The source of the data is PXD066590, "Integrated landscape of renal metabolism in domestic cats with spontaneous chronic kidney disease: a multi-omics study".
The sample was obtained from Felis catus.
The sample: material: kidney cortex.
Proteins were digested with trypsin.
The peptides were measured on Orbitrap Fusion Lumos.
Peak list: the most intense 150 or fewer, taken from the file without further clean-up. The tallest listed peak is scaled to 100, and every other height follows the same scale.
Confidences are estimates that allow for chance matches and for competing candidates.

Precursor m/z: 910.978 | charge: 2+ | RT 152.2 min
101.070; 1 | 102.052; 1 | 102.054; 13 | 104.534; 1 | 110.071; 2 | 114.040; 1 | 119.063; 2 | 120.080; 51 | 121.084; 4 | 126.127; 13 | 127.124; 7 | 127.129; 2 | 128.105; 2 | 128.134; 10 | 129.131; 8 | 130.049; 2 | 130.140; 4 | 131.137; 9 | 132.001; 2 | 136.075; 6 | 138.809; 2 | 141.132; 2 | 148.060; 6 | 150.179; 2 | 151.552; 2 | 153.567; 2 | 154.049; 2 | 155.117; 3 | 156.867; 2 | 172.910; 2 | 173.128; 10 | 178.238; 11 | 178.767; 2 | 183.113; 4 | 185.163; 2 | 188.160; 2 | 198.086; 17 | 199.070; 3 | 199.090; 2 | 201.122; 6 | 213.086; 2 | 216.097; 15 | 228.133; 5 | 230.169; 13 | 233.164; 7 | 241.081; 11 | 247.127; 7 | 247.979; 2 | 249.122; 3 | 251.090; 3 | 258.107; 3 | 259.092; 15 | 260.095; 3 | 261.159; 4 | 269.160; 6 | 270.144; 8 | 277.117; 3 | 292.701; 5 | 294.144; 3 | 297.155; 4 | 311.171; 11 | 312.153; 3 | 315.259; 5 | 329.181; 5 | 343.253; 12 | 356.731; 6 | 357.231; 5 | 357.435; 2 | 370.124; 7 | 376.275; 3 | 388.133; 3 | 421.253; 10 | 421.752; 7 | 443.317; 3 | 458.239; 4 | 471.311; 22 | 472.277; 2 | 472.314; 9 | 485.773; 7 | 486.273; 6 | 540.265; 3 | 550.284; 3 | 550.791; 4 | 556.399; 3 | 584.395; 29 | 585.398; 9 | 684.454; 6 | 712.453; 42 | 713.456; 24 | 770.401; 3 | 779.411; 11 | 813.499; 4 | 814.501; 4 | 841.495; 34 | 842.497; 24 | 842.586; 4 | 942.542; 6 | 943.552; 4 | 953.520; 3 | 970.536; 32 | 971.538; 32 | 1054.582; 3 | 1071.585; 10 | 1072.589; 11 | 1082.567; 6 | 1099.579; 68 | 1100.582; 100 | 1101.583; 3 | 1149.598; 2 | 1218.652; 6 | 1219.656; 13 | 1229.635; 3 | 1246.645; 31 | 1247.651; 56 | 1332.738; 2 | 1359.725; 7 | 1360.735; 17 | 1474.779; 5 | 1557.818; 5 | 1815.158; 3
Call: (+229.16)-LQLQEEEFLNTVE - almost certain
PTMs: a TMT 6/10/11-plex tag on the N-terminus | Formula: C78[13C]4H130N17[15N]O28 | Calculated mass: 1819.9406 Da | Cleavages seen: 11 of 12 | Precursor neutral mass: 1819.941 Da
Matched peaks: 148.060 -> y_1, 247.127 -> y_2, 343.253 -> b_1, 471.311 -> b_2, 584.395 -> b_3, 712.453 -> b_4, 841.495 -> b_5, 970.536 -> b_6, 1099.579 -> b_7, 1246.645 -> b_8, 1359.725 -> b_9, 130.049 -> y_1-H2O, 315.259 -> a_1, 443.317 -> a_2, 556.399 -> a_3, 684.454 -> a_4, 813.499 -> a_5, 942.542 -> a_6, 1071.585 -> a_7, 1218.652 -> a_8, 173.128 -> internal TV-CO, 183.113 -> internal TV-H2O, 198.086 -> internal NT-H2O, 201.122 -> internal TV, 216.097 -> internal NT, 228.133 -> internal LN, 233.164 -> internal FL-CO, 241.081 -> internal EE-H2O, 249.122 -> internal EF-CO, 258.107 -> internal QE, 259.092 -> internal EE, 261.159 -> internal FL, 277.117 -> internal EF, 311.171 -> internal LNT-H2O, 329.181 -> internal LNT, 370.124 -> internal EEE-H2O, 388.133 -> internal EEE, 101.070 -> imm(Q), 102.054 -> imm(E), 120.080 -> imm(F), 230.169 -> whole tag, 126.127 -> reporter, 127.124 -> reporter, 127.129 -> reporter, 128.134 -> reporter, 129.131 -> reporter, 130.140 -> reporter, 131.137 -> reporter, 121.084 -> imm(F) isotope, 199.090 -> internal NT-H2O isotope, 260.095 -> internal EE isotope, 472.314 -> b_2 isotope, 585.398 -> b_3 isotope, 713.456 -> b_4 isotope, 814.501 -> a_5 isotope, 842.497 -> b_5 isotope, 943.552 -> a_6 isotope, 971.538 -> b_6 isotope, 1072.589 -> a_7 isotope